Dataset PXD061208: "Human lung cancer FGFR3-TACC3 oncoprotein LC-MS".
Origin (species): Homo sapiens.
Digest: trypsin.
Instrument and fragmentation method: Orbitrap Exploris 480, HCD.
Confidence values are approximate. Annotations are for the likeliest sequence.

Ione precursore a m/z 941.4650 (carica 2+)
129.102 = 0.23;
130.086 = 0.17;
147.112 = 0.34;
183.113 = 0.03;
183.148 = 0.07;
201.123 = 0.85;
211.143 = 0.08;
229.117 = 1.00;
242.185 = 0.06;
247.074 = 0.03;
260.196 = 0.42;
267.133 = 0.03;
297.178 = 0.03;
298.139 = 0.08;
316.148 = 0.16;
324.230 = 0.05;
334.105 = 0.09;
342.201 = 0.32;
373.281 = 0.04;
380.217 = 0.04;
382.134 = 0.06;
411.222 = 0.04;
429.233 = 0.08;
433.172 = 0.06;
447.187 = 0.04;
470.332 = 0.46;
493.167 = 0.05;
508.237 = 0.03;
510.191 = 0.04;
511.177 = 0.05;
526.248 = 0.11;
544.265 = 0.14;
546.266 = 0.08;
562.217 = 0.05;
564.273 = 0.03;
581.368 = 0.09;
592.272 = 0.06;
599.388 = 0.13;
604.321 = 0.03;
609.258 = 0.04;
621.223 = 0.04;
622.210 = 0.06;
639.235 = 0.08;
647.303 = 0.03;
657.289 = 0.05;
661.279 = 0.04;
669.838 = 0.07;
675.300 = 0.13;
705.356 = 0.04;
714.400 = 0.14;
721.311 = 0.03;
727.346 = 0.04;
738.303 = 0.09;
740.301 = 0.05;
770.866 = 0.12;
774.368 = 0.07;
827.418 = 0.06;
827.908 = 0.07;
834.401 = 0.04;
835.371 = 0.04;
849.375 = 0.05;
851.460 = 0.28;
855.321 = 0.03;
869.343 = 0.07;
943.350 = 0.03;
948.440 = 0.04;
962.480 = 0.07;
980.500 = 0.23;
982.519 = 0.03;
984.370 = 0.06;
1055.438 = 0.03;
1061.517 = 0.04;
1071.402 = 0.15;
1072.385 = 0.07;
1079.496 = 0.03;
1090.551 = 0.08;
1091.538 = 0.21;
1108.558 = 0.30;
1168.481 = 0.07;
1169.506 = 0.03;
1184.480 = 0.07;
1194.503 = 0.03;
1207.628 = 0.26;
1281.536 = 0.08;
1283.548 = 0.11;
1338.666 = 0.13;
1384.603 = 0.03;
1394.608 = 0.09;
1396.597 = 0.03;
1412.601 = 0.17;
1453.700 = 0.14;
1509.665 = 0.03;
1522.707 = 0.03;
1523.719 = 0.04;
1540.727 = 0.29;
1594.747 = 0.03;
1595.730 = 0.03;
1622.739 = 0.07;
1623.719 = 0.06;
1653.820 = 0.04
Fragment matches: 147.11 y(1), 260.20 y(2), 373.28 y(3), 470.33 y(4), 714.40 y(6), 851.46 y(7), 980.50 y(8), 1108.56 y(9), 1207.63 y(10), 604.32 y(10)^2+, 1338.67 y(11), 669.84 y(11)^2+, 1453.70 y(12), 727.35 y(12)^2+, 1540.73 y(13), 770.87 y(13)^2+, 1653.82 y(14), 827.42 y(14)^2+, 229.12 b(2), 342.20 b(3), 429.23 b(4), 544.27 b(5), 675.30 b(6), 774.37 b(7), 1283.55 b(11), 1412.60 b(12), 1509.67 b(13), 1622.74 b(14), 129.10 y(1)-H2O, 130.09 y(1)-NH3, 242.19 y(2)-H2O, 581.37 y(5)-H2O, 962.48 y(8)-H2O, 1090.55 y(9)-H2O, 1091.54 y(9)-NH3, 546.27 y(9)-NH3^2+, 1522.71 y(13)-H2O, 411.22 b(4)-H2O, 526.25 b(5)-H2O, 657.29 b(6)-H2O, 201.12 a(2), 647.30 a(6), 1384.60 a(12), 1594.75 a(14), 183.15 int. PI-CO, 211.14 int. PI, 247.07 int. DM, 298.14 int. LSD-H2O, 316.15 int. LSD, 334.11 int. SDM, 382.13 int. EHD, 433.17 int. SDMV, 447.19 int. LSDM, 510.19 int. QEHD, 511.18 int. EHDE, 1523.72 y(13)-H2O isotope
ID: DLLSDMVQEHDEPILK
Estimated confidence: 99%
PTMs: none; Calculated monoisotopic mass: 1880.9190 Da; Bonds covered: 14 of 15; Protein match: Nucleosome assembly protein 1-like 1 (NAP1L1, P55209); Cleavage: one end was not made by the enzyme